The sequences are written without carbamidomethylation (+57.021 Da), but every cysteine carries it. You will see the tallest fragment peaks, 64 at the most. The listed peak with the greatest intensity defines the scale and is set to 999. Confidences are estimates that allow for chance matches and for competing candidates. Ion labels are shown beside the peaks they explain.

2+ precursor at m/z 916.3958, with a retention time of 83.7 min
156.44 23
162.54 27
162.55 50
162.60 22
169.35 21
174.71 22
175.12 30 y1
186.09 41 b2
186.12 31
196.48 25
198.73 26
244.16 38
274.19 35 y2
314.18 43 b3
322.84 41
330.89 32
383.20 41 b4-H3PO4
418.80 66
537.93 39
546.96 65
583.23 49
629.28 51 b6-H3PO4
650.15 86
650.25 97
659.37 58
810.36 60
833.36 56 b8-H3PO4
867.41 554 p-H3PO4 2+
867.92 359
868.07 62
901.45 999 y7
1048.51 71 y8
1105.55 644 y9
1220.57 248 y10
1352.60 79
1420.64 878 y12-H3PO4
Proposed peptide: GQKS[+79.9663]MDGFPEQLCVR
Est. probability: 99%
Elemental formula: C73H119N22O27PS2
Calculated monoisotopic mass: 1830.7794 Da
Intensity explained: 73%
Precursor neutral mass: 1830.777 Da

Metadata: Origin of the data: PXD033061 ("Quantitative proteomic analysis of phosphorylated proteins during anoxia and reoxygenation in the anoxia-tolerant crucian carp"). The specimen is from Carassius carassius. Recorded for this sample: material: brain; extract: phosphopeptides (TiO2 enrichment). Digestion enzyme: trypsin. The instrument used was Q Exactive.